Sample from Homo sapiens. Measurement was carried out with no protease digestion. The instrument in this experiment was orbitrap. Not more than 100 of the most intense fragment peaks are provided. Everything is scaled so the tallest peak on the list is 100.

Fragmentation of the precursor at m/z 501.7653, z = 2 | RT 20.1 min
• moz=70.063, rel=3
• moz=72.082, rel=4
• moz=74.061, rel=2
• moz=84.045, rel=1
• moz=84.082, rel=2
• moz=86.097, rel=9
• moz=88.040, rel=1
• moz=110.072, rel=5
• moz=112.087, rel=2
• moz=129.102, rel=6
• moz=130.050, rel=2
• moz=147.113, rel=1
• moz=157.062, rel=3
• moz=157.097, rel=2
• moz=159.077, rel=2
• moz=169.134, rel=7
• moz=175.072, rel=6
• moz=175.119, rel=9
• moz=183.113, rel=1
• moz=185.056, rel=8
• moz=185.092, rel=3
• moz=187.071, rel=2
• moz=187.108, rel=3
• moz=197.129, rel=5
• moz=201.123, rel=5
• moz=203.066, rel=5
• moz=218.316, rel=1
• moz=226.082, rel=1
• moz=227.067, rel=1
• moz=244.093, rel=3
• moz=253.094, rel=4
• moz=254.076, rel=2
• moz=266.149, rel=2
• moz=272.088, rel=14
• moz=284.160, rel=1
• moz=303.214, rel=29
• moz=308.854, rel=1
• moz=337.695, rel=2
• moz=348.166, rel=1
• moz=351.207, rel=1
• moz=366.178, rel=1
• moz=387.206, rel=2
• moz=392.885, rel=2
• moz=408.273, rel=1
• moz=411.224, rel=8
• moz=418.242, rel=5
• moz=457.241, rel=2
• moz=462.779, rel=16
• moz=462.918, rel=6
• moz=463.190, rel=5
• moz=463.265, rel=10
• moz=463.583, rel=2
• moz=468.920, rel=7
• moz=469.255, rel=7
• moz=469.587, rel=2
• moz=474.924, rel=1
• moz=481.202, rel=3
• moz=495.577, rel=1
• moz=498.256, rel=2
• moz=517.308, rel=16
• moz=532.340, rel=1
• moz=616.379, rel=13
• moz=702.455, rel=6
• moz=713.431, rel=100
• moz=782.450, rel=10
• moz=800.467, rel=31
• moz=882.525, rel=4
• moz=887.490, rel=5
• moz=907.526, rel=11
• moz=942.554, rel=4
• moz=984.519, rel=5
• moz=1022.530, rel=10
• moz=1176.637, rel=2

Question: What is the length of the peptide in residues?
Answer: Peptide length = 9 residues.

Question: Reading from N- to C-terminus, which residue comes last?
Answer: Arginine, symbol R.

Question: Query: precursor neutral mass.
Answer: The m/z less the proton mass (1.00728), all multiplied by 2, is 1001.516 Da.

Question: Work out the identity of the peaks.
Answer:
m/z 175.119: y1+
m/z 303.214: y2+
m/z 418.242: y3+
m/z 517.308: y4+
m/z 616.379: y5+
m/z 713.431: y6+
m/z 800.467: y7+
m/z 887.490: y8+
m/z 203.066: b2+
m/z 782.450: y7-H2O+
m/z 185.056: b2-H2O+
m/z 272.088: b3-H2O+
m/z 88.040: a1+
m/z 175.072: a2+
m/z 157.097: int SP-CO
m/z 169.134: int PV-CO
m/z 185.092: int SP
m/z 197.129: int PV
m/z 266.149: int SPV-H2O
m/z 284.160: int SPV
m/z 411.224: int PVVD
m/z 72.082: imm. V
m/z 84.082: imm. K-NH3
m/z 112.087: imm. R-NH3

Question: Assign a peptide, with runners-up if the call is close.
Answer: DSSPVVDKR
Confidence: very high

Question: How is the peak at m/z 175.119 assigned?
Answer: m/z 175.119, ion y1+, the last residue (R), charge 1+.